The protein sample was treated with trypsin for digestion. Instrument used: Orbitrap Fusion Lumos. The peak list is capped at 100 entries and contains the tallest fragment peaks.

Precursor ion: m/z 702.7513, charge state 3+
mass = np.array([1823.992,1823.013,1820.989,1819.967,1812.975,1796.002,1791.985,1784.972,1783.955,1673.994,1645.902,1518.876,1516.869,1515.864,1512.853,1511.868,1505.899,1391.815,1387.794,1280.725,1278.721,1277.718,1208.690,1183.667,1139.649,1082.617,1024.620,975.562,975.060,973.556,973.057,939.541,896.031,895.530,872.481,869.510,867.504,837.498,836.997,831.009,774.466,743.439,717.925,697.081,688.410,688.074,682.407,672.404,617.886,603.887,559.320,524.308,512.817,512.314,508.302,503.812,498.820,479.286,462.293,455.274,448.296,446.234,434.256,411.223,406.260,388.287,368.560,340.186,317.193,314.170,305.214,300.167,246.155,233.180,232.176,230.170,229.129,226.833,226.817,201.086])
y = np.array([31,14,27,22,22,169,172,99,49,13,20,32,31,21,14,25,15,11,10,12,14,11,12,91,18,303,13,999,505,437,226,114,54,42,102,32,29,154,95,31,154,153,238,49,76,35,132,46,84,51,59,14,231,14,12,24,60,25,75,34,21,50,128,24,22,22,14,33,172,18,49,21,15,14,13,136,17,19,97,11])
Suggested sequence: [+304.2071]-EGK[+304.2071]TPIEAIIEAAR, probability 99%
Modifications: a TMTpro tag on the N-terminus and a TMTpro tag on K3
Molecular formula: C81[13C]14H162N20[15N]4O28
Theoretical neutral mass: 2105.2341 Da
Error: -1.0 ppm
Explained intensity: 41%
Bond coverage: 10 of 13
Measured neutral mass: 2105.232 Da
Fragment assignments:
y2-17 229.129
y2 246.155
y3-17 300.167
cleaved tag 305.214
IEA internal 314.170
y3 317.193
PIE internal 340.186
a1 406.260
PIEA internal 411.223
b1 434.256
y4 446.234
b3^2 462.293
b4-18^2 503.812
b4^2 512.817
PIEAI internal 524.308
y5 559.320
b6^2 617.886
y6 672.404
b7^2 682.407
precursor-17^3 697.081
b8^2 717.925
y7 743.439
b9^2 774.466
b10^2 831.009
y13^2 836.997
y13^2+i 837.498
y8 872.481
b11^2 895.530
b11^2+i 896.031
b4 1024.620
y10 1082.617
y11 1183.667